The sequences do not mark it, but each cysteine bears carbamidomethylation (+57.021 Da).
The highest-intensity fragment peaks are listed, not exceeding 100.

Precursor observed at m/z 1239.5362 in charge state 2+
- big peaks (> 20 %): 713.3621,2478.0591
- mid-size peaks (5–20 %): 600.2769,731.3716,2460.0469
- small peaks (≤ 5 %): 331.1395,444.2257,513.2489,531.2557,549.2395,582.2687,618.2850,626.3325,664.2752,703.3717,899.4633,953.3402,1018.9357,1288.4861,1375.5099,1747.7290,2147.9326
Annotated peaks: y5 = 549.2395 | y6 = 664.2752 | y8 = 953.3402 | y11 = 1288.4861 | y12 = 1375.5099 | y16 = 1747.7290 | y20 = 2147.9326 | b3 = 331.1395 | b4 = 444.2257 | b5 = 531.2557 | b6 = 618.2850 | b7 = 731.3716 | b9 = 899.4633 | b5-H2O = 513.2489 | b6-H2O = 600.2769 | b7-H2O = 713.3621 | a7 = 703.3717 | parent = 2478.0591
Rank 1: CAVISSIPAGFSSTFECDGMEGR [0.99]
Modified residues: only the fixed ones; Molecular formula: C103H160N28O37S3; Mass error: -3.3 ppm; Explained intensity: 93%; Bond coverage: 11 of 22; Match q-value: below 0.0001; Neutral mass: 2477.058 Da; Order not fixed by the main ion series: C1-V3, P8-A9, G10-F11, S13-F15, E16-C17, G19-R23

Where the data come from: The protease used was trypsin. The spectra were recorded on timsTOF Pro.